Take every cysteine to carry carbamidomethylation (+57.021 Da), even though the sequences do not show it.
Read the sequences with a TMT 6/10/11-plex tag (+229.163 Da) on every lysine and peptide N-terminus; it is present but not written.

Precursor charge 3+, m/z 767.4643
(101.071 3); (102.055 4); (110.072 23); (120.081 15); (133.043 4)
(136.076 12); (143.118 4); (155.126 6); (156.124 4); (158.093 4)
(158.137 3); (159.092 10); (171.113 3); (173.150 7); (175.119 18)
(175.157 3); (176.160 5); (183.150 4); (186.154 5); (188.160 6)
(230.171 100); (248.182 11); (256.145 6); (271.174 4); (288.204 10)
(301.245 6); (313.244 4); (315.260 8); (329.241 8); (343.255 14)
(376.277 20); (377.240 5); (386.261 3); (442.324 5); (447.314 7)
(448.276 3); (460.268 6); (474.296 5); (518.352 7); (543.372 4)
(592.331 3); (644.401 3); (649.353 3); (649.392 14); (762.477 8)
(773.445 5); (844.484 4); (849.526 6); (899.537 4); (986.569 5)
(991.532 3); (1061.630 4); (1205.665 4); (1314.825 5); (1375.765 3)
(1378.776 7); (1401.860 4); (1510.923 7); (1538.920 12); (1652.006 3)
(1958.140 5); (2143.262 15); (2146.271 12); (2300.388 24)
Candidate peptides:
- LMGLEALKSHIMAAK [99%]
Mods: only the fixed ones
Theoretical neutral mass: 2299.3729 Da
Precursor error: -0.8 ppm
Explained intensity: 54%
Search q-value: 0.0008
Protein: T-complex protein 1 subunit epsilon (CCT5, P48643)
Protein positions: 28-42
Explained peaks: immonium E 102.055, immonium H 110.072, tag ion 230.171, a1 315.260, b1 343.255, y1 376.277, y2 447.314, b2 474.296, y3 518.352, b4 644.401, y4 649.392, y5 762.477, b5 773.445, b6 844.484, y6 899.537, y7 986.569, b8 1314.825, b9 1401.860, y10-NH3 1510.923, b10 1538.920, b11 1652.006, y14 1958.140, parent 2300.388

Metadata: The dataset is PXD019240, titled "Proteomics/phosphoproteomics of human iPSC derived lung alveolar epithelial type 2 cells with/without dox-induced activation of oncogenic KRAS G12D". Species of origin: Homo sapiens. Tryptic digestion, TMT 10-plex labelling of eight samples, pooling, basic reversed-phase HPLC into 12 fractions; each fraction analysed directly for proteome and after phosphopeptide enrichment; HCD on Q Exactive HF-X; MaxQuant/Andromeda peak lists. Recorded for this sample: strain: iPSC line with NKX2-1 GFP and SFTPC tdTomato reporters; material: iPSC-derived alveolar epithelial type 2 cells; genotype: doxycycline-inducible KRAS G12D in AAVS1; extract: whole proteome; tmt mix: doxycycline vs vehicle. The proteins had been digested by trypsin. Spectra were acquired on Q Exactive HF-X. The peak lists were processed by MaxQuant, which moves fragments of known charge to their 1+ m/z.